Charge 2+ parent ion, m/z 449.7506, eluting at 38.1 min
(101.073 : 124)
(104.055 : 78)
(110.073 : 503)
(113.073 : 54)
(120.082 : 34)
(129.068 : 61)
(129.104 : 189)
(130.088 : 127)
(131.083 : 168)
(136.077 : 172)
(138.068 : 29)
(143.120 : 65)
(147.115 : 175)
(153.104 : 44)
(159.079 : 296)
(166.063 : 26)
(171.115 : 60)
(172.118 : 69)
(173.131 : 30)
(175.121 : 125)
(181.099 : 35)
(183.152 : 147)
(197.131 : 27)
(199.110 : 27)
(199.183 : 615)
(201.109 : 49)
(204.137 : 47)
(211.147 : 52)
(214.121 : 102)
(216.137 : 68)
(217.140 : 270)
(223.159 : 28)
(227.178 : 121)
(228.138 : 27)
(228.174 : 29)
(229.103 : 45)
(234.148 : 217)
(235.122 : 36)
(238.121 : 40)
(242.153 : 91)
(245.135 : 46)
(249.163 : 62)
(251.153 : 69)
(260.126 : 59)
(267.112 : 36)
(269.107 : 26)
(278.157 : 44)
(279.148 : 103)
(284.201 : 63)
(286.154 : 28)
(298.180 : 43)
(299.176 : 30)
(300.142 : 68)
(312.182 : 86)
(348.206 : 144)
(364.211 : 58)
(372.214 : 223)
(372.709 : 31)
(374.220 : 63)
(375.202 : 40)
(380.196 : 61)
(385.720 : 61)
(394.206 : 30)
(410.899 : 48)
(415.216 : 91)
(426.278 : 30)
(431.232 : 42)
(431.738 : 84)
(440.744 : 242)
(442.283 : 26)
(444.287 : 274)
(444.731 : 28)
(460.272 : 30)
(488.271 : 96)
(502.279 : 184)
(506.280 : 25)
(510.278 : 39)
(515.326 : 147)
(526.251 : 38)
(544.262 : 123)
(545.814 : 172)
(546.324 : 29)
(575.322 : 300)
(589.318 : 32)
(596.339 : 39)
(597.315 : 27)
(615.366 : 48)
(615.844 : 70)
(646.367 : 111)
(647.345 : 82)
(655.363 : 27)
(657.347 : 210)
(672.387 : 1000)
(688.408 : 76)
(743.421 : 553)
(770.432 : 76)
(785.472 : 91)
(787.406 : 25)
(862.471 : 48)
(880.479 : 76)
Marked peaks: 147.115 y1+; 278.157 y2+; 415.216 y3+; 544.262 y4+; 657.347 y5+; 770.432 y6+; 385.720 y6++; 129.068 b2+; 242.153 b3+; 129.104 y1-H2O+; 130.088 y1-NH3+; 526.251 y4-H2O+; 101.073 a2+; 440.744 precursor-H2O++; 104.055 immonium M; 110.073 immonium H
Assignment: GALLEHMK (fairly high, 90%)
Elemental formula: C39H67N11O11S | Calculated monoisotopic mass: 897.4742 Da | Mass error: +13.8 ppm | Matched intensity: 21% | Cleavages seen: 6 of 7 | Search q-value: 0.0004 | Precursor neutral mass: 897.487 Da | Termini: one end was not made by the enzyme | Order not fixed by the main ion series: G1-A2

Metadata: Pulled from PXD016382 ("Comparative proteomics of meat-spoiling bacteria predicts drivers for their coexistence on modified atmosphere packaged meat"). Sample conditions: material: bacterial cells; medium: meat simulation medium; time: exponential growth phase. The protease here was trypsin. Acquisition details: instrument Q Exactive HF-X, fragmentation HCD.